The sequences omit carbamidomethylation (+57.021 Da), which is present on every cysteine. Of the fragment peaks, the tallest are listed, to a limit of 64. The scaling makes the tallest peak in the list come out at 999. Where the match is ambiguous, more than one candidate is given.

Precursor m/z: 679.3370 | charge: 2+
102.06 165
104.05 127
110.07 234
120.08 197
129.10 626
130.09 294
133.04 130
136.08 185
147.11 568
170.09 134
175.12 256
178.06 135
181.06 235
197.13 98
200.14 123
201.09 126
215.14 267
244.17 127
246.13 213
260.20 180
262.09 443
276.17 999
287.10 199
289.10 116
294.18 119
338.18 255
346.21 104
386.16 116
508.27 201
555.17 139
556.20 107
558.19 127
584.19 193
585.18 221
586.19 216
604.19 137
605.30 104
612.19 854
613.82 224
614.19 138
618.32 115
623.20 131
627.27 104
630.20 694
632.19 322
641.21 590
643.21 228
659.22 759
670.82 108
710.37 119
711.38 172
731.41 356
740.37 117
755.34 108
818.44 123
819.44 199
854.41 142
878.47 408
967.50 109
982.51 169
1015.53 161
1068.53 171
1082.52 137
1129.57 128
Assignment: MPNHFLQVDTR
P(correct): 99%
Mods: none
Molecular formula: C59H92N18O17S
Calculated mass: 1356.6609 Da
Error: -1.0 ppm
Bond coverage: 8 of 10
Organism: Mus musculus
Measured neutral mass: 1356.659 Da
Labelled peaks:
104.05  Imm-M
110.07  Imm-H
120.08  Imm-F
175.12  y1
276.17  y2
508.27  y8 2+
605.30  y10-NH3 2+
613.82  y10 2+
618.32  y5
627.27  b5
670.82  precursor-NH3 2+
731.41  y6
740.37  b6
878.47  y7
1015.53  y8
1082.52  b9
1129.57  y9

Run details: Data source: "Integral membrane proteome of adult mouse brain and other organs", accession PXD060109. Sample organism: Mus musculus. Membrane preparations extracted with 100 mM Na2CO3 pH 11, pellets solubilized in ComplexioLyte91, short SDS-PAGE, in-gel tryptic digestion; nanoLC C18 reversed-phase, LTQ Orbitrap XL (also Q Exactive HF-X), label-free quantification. Sample details: genotype: wild type; material: skeletal muscle; extract: integral membrane fraction (carbonate-extracted); time: adult. Digestion of the proteins employed trypsin.